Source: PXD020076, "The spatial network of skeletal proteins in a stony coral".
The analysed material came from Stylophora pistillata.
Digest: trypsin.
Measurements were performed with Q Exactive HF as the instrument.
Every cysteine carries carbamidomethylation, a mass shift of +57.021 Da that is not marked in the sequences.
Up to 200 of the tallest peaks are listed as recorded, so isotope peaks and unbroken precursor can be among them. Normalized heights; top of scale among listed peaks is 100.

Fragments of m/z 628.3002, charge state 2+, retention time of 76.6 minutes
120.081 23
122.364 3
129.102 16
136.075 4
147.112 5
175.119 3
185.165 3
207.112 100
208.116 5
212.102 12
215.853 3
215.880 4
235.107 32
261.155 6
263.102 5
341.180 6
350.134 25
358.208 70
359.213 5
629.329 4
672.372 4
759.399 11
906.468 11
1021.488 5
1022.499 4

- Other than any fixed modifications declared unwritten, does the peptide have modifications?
  No modification to report.

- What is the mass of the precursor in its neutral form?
  1254.586 Da; that is (m/z − 1.00728) times 2.

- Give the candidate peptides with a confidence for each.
  SFDFSTNVPNK (confidence 99%)

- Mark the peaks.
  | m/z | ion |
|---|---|
| 120.08 | Imm-F |
| 129.10 | y1-H2O |
| 147.11 | y1 |
| 207.11 | a2 |
| 208.12 | a2 isotope |
| 212.10 | PN internal |
| 235.11 | b2 |
| 261.16 | y2 |
| 263.10 | FD internal |
| 341.18 | y3-NH3 |
| 350.13 | b3 |
| 358.21 | y3 |
| 359.21 | y3 isotope |
| 672.37 | y6 |
| 759.40 | y7 |
| 906.47 | y8 |
| 1021.49 | y9 |
| 1022.50 | y9 isotope |